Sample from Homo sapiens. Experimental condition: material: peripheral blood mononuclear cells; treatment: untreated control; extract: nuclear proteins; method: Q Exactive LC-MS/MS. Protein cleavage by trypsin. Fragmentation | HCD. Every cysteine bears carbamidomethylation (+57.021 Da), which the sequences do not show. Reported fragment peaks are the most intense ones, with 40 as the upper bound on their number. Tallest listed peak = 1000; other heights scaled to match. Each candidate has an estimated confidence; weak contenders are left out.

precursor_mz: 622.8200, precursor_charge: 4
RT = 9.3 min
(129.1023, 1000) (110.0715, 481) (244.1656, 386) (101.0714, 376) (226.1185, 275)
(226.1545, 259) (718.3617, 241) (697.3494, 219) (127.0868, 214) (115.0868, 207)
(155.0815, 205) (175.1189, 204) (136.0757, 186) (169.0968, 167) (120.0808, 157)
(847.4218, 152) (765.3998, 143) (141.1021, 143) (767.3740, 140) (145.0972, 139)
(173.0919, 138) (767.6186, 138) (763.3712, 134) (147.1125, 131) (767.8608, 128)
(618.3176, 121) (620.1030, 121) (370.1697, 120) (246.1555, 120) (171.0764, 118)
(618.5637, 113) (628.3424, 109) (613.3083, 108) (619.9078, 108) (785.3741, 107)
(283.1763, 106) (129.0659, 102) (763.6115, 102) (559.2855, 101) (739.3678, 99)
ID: QSGPQWKGPKPAFGQQHQQQPK isolated at M+1 (0.70); QSGPQ(+0.98)WKGPKPAFGQQHQQQPK (0.15)
Protein's organism: Homo sapiens
Observed mass: 2487.251 Da (M+1 peak)
Peak assignments, assuming the first:
- 147.1125: y1+ +K
- 244.1656: y2+ +P
- 628.3424: y5+ +QQQ
- 765.3998: y6+ +H
- 613.3083: y10++
- 697.3494: y12++ +PA
- 559.2855: y15+++ +GPK
- 370.1697: b4+
- 129.1023: y1-H2O+
- 226.1545: y2-H2O+
- 101.0714: a1+
- 618.3176: precursor-NH3++++
- 283.1763: int KGP
- 110.0715: Imm-H
- 120.0808: Imm-F
- 618.5637: precursor-NH3++++ 13C